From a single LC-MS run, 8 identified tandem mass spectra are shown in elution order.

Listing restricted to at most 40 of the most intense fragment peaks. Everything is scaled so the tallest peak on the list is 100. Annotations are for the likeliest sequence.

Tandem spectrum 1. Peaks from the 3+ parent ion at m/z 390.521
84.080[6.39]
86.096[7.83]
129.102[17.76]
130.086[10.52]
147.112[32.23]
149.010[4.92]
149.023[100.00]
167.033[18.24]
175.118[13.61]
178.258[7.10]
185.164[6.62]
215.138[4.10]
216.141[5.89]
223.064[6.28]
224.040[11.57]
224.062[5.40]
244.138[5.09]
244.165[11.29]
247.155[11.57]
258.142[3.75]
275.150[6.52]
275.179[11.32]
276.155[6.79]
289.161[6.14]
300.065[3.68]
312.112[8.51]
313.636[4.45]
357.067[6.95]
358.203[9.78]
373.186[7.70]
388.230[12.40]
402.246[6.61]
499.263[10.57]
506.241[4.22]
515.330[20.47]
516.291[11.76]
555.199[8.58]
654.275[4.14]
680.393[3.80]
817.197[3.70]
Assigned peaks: y1 +R (175.118) | y2 +N (289.161) | y3 +V (388.230) | y4 +Q (516.291) | b2 +C[+71.0371]H (312.112) | b5 +GEG (555.199) | b6 +V (654.275) | y4-NH3 (499.263)
Interpretation: C[+71.0371]HGEGVQVNR - 0.90
Observed mass: 1168.541 Da

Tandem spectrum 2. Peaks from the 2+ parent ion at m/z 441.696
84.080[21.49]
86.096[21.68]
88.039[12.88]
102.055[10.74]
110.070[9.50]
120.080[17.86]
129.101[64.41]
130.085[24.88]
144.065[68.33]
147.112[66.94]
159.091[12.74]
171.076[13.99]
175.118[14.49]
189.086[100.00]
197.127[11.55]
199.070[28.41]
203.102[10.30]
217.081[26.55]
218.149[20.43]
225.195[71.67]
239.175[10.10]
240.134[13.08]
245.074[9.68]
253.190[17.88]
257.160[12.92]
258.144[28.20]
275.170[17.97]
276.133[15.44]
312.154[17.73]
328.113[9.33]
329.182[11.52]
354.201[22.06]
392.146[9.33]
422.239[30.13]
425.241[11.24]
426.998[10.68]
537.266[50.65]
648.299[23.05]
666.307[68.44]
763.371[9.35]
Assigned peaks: y1 +K (147.112) | y2 +Q (275.170) | y3 +F (422.239) | y4 +D (537.266) | y5 +E (666.307) | b2 +DT (217.081) | y1-H2O (129.101) | y1-NH3 (130.085) | y2-H2O (257.160) | y2-NH3 (258.144) | y5-H2O (648.299) | b2-H2O (199.070) | b3-H2O (328.113) | a1 (88.039) | a2 (189.086) | ED internal (245.074) | FQ internal (276.133) | EDF internal (392.146) | immonium K-NH3 (84.080) | immonium E (102.055) | immonium F (120.080)
Interpretation: DTEDFQK - 0.99
Observed mass: 881.377 Da

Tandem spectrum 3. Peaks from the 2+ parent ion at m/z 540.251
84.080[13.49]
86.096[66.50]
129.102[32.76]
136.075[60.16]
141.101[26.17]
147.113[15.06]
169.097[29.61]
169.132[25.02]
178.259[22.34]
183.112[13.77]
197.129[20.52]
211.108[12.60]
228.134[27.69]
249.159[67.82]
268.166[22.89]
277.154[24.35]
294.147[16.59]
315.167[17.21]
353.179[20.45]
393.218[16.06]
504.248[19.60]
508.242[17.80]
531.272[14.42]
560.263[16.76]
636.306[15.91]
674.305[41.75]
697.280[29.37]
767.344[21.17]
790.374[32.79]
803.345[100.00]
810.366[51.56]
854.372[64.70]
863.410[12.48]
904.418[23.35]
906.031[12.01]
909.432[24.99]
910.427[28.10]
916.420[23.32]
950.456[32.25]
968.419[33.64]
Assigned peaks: y4 (560.263) | y5 +N (674.305) | y6 +E (803.345) | y7 +L (916.420) | b2 +YL (277.154) | a2 (249.159) | immonium L/I (86.096) | immonium Y (136.075)
Interpretation: YLENC[+71.0371]NPR - 0.90
Observed mass: 1078.487 Da

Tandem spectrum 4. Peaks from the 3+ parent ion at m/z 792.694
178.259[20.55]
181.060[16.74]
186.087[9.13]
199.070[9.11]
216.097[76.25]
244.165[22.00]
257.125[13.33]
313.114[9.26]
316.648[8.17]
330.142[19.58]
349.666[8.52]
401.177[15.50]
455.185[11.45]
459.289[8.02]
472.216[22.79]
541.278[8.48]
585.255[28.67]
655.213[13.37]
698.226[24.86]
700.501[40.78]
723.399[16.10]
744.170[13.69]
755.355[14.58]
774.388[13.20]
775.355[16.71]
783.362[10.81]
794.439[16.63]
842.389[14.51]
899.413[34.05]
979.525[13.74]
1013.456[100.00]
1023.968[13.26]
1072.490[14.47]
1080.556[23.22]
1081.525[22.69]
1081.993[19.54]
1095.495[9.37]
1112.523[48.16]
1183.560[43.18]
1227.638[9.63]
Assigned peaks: y2 +PK (244.165) | y4 +SK (459.289) | y6 +TY (723.399) | y7 +A (794.439) | y9 +NA (979.525) | y10 +T (1080.556) | y11 +F (1227.638) | y19^2+ (1023.968) | b2 +SQ (216.097) | b3 +N (330.142) | y20-NH3^2+ (1072.490) | b2-NH3 (199.070) | b3-NH3 (313.114) | NAA internal (257.125)
Interpretation: SQNTNDSSSNNFTNAATYSKPK - 0.90
Observed mass: 2375.060 Da

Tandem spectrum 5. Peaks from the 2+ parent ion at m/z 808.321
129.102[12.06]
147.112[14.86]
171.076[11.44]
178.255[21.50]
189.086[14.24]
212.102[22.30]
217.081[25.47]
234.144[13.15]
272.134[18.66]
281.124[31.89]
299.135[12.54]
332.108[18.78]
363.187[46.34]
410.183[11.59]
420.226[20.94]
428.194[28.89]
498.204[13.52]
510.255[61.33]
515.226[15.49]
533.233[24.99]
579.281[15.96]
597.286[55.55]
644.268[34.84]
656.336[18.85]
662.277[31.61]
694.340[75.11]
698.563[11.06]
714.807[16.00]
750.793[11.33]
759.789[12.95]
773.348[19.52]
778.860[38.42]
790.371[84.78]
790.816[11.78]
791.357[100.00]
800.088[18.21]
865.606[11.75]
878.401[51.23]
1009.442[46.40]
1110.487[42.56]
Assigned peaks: y1 +K (147.112) | y3 +SW (420.226) | y6 +QNE (791.357) | y7 +S (878.401) | y8 +M (1009.442) | y9 +T (1110.487) | b2 +SE (217.081) | b3 +D (332.108) | y1-H2O (129.102) | y6-H2O (773.348) | a2 (189.086)
Interpretation: SEDC[+71.0371]TMSQNESWK - 0.90
Observed mass: 1614.627 Da

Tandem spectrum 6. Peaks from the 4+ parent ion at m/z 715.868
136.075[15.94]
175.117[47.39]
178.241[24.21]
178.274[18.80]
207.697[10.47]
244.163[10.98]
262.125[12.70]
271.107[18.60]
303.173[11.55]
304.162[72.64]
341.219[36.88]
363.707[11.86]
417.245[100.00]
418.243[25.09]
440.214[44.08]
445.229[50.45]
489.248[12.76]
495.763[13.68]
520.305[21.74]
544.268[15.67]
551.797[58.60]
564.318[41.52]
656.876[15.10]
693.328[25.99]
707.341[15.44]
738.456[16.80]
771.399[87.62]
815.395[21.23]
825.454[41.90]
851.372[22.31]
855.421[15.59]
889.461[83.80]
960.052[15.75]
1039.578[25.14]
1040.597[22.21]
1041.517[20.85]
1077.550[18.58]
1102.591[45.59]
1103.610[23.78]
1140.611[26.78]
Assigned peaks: y1 +R (175.117) | y6 (693.328) | y8 +PV (889.461) | y8^2+ (445.229) | y9^2+ +T (495.763) | y10 +S (1077.550) | b9 (1102.591) | b9^2+ (551.797) | b11^2+ +PL (656.876) | b13^2+ +ND (771.399) | y8-CH4SO (825.454) | PLND internal (440.214) | immonium Y (136.075)
Interpretation: KEYRPVDTIPLNDLESTPVM[Oxidation]VNSAR - 0.90
Observed mass: 2859.443 Da

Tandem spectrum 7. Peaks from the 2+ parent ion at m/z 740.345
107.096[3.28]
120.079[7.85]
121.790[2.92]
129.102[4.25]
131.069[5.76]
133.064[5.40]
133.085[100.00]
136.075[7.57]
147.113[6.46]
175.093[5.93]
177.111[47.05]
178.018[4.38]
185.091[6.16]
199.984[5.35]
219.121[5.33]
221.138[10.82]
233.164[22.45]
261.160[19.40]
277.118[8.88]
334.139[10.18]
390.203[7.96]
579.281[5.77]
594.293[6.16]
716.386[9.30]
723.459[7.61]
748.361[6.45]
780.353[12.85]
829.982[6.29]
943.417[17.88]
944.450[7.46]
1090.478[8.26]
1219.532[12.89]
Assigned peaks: y1 +K (147.113) | y5 (594.293) | y7 +AD (780.353) | y8 +Y (943.417) | y9 +F (1090.478) | y10 +E (1219.532) | b2 +LF (261.160) | b3 +E (390.203) | y1-H2O (129.102) | a2 (233.164) | immonium F (120.079) | immonium Y (136.075)
Interpretation: LFEFYADC[+71.0371]SSVK - 0.90
Observed mass: 1478.675 Da

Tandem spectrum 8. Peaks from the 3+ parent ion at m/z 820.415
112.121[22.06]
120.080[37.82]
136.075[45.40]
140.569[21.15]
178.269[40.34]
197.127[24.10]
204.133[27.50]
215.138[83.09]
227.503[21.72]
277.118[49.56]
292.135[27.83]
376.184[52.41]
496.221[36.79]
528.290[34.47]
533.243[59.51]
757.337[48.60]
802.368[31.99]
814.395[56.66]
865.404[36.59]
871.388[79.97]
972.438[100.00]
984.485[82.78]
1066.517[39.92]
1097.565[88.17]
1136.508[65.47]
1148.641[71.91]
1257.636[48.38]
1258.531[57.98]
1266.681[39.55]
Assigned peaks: y4 (528.290) | y6 +ND (757.337) | y7 +N (871.388) | y8 +L (984.485) | y9 +L (1097.565) | b2 +YQ (292.135) | b10 (1136.508) | parent-H2O^3+ (814.395) | immonium F (120.080) | immonium Y (136.075)
Interpretation: YQQLNETMGALLLLNNDFAYK - 0.90
Observed mass: 2458.223 Da

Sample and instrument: Recorded for this sample: organism: Saccharomyces cerevisiae. Enzyme used for proteolysis: trypsin. The experiment used HCD for fragmentation.